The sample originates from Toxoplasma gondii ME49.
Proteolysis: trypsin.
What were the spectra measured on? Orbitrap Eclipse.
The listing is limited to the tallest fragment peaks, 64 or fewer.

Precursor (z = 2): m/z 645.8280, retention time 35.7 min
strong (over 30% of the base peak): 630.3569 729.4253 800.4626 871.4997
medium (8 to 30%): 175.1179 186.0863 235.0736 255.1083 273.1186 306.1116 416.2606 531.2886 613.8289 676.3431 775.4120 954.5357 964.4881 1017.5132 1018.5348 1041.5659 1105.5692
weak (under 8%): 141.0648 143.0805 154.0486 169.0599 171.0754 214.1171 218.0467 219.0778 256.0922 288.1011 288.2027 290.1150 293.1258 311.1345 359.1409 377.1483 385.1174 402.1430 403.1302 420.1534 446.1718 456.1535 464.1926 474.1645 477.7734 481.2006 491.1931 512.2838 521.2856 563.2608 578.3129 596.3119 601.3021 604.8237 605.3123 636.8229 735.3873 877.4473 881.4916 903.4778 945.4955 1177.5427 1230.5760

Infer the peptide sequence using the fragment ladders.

The precursor m/z of 645.8280 at charge 2+ translates to a neutral mass of 1289.641 Da.

Starting from water plus a proton (19.018), the y series reads from the C-terminus:
y1 175.1179: +156.1001 = R
y2 288.2027: +113.0848 = L/I
y3 416.2606: +128.0579 = Q
y4 531.2886: +115.0280 = D
y5 630.3569: +99.0683 = V
y6 729.4253: +99.0684 = V
y7 800.4626: +71.0373 = A
y8 871.4997: +71.0371 = A
y9 1018.5348: +147.0351 = M(+15.99)
y10 1105.5692: +87.0344 = S
From the end of the y ladder to the whole peptide (MH+): 185.08 = perhaps A + N, or G + Q (order unknown)

Starting from a proton (1.007), the b series reads from the N-terminus:
b2 186.0863: +185.0790 = perhaps A + N, or G + Q (order unknown)
b3 273.1186: +87.0323 = S
b4 420.1534: +147.0348 = M(+15.99)
b5 491.1931: +71.0397 = A

Result: <gap 185.0790>SM[Oxidation]AAVVDQLR, incomplete where a mass is shown. Read L as L or I.

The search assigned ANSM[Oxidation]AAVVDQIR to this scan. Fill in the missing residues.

The gap of 185.0790 is AN, calculated 185.080.
Calculated mass 1289.640 Da; observed 1289.641 Da.

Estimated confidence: 0.99
Ions assigned:
* 143.08 = AA internal
* 169.06 = b2-NH3
* 175.12 = y1
* 186.09 = b2
* 219.08 = M[Oxidation]A internal
* 235.07 = SM[Oxidation] internal
* 255.11 = b3-H2O
* 256.09 = b3-NH3
* 273.12 = b3
* 288.10 = SM[Oxidation]A-H2O internal
* 288.20 = y2
* 290.12 = M[Oxidation]AA internal
* 306.11 = SM[Oxidation]A internal
* 377.15 = SM[Oxidation]AA internal
* 402.14 = b4-H2O
* 403.13 = b4-NH3
* 416.26 = y3
* 420.15 = b4
* 474.16 = b5-NH3
* 491.19 = b5
* 531.29 = y4
* 601.30 = y11-H2O^2
* 613.83 = p-CH4SO^2
* 630.36 = y5
* 636.82 = p-H2O^2
* 729.43 = y6
* 800.46 = y7
* 871.50 = y8
* 954.54 = y9-CH4SO
* 1018.53 = y9
* 1041.57 = y10-CH4SO
* 1105.57 = y10